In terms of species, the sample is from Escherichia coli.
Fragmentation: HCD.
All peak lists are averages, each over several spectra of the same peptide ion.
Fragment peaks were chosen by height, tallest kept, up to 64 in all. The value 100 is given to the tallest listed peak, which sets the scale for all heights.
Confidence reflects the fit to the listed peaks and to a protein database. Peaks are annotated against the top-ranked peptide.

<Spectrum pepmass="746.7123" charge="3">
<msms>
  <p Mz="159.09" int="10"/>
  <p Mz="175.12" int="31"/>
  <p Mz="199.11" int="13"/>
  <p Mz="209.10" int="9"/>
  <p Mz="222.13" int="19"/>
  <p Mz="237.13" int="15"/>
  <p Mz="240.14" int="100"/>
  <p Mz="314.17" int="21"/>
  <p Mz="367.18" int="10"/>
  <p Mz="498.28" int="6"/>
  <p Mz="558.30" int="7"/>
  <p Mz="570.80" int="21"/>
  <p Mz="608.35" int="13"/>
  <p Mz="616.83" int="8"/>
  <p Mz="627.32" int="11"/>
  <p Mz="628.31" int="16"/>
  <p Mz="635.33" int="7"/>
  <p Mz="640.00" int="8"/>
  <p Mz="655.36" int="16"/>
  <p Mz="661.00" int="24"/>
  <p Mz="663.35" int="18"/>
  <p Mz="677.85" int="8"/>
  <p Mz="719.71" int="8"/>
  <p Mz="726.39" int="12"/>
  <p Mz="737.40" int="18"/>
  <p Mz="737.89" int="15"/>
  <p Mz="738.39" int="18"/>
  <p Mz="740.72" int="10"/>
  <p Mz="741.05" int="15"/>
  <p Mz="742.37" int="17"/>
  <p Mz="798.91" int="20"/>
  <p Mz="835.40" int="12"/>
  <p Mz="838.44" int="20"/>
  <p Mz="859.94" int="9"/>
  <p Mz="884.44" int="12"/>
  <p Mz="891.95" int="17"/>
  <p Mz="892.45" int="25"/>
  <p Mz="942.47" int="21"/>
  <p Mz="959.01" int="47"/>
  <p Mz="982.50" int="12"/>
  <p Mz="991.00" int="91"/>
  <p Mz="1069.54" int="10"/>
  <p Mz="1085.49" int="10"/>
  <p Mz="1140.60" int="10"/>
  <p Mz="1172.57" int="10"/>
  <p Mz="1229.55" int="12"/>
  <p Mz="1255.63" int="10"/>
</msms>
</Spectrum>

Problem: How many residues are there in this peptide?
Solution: Length: 19 residues.

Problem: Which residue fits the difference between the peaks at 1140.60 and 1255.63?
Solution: Between the peaks lies a gap of 115.03, matching aspartate (D), for which the residue mass is 115.03.

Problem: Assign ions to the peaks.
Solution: 175.12 y1 +R; 608.35 y5; 737.40 y6 +E; 1069.54 y9 +GKM[+15.9949]; 1140.60 y10 +A; 570.80 y10(2+); 1255.63 y11 +D; 628.31 y11(2+); 742.37 y13(2+) +EV; 798.91 y14(2+) +L; 891.95 y15(2+) +W; 942.47 y16(2+) +T; 991.00 y17(2+) +P; 661.00 y17(3+); 884.44 b7; 677.85 b12(2+); 859.94 y15-CH4SO(2+); 959.01 y17-CH4SO(2+); 982.50 y17-NH3(2+); 240.14 b2-H2O; 738.39 b6-NH3; 835.40 b15-H2O(2+); 740.72 precursor-H2O(3+); 741.05 precursor-NH3(3+); 199.11 PT internal; 498.28 PTWL internal; 627.32 PTWLE internal; 726.39 PTWLEV internal; 159.09 Imm-W; 892.45 y15(2+) iso1

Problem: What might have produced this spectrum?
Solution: EKPTWLEVDAGKM[+15.9949]EGTFKR
ID confidence: 99%